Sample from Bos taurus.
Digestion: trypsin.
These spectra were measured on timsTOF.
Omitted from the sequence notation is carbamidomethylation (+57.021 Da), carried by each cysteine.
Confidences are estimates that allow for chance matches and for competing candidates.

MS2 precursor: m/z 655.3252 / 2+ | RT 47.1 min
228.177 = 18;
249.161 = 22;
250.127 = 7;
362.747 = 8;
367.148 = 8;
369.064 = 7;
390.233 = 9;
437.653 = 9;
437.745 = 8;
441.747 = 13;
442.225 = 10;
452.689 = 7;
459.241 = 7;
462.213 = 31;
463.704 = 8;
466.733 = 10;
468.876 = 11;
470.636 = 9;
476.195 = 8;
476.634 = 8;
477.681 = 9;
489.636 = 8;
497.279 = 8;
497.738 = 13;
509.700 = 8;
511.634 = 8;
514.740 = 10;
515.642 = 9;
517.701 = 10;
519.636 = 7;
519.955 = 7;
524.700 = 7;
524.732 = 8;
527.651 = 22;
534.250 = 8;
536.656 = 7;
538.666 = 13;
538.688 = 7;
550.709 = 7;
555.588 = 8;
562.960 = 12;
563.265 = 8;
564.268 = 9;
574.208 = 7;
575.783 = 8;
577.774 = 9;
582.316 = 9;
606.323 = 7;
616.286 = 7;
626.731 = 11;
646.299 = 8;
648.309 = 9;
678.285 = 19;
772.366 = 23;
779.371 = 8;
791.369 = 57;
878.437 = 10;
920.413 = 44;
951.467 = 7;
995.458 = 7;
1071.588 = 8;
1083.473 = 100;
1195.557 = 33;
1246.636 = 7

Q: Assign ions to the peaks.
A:
mz,ion
462.213,y4
563.265,y5
678.285,y6
791.369,y7
920.413,y8
1083.473,y9
390.233,b3

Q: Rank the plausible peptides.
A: LLYEIDTGEEK
Conf.: almost certain, 99%

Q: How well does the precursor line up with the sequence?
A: Taking 655.3297 as the calculated m/z, the error equals -6.9 ppm.

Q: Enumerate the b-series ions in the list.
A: b3.